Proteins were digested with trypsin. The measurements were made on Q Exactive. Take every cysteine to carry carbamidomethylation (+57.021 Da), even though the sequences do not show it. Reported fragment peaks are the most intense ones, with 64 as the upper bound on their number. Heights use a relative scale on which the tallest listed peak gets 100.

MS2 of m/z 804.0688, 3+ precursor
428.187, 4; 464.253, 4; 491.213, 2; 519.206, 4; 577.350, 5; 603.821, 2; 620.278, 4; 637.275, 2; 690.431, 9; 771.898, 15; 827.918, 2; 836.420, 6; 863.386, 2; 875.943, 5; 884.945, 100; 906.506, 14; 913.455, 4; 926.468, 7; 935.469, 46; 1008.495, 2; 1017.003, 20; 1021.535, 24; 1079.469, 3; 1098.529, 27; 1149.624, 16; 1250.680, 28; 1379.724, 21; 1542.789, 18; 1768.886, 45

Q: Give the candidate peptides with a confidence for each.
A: LTYYTPEYETKDTDILAAFR - 99%

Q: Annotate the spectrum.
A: 428.187 int. TYY; 491.213 int. YTPE; 577.350 y5; 690.431 y6; 771.898 y13++; 836.420 y14++; 875.943 y15-H2O++; 884.945 y15++; 906.506 y8; 926.468 y16-H2O++; 935.469 y16++; 1008.495 y17-NH3++; 1017.003 y17++; 1021.535 y9; 1098.529 y18++; 1149.624 y10; 1250.680 y11; 1379.724 y12; 1542.789 y13; 1768.886 y15

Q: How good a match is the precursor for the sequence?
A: Calculated m/z: 804.0653; error: +4.4 ppm.

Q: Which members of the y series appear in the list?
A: y5, y6, y8, y9, y10, y11, y12, y13, y14, y15, y16, y17 and y18.

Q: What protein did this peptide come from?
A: Ribulose bisphosphate carboxylase large chain (rbcL, O03042), residues 22 to 41 (shared; other genes: 1).

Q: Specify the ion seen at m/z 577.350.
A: For m/z 577.350, the assignment is y5: the last 5 residues (LAAFR), charge 1+.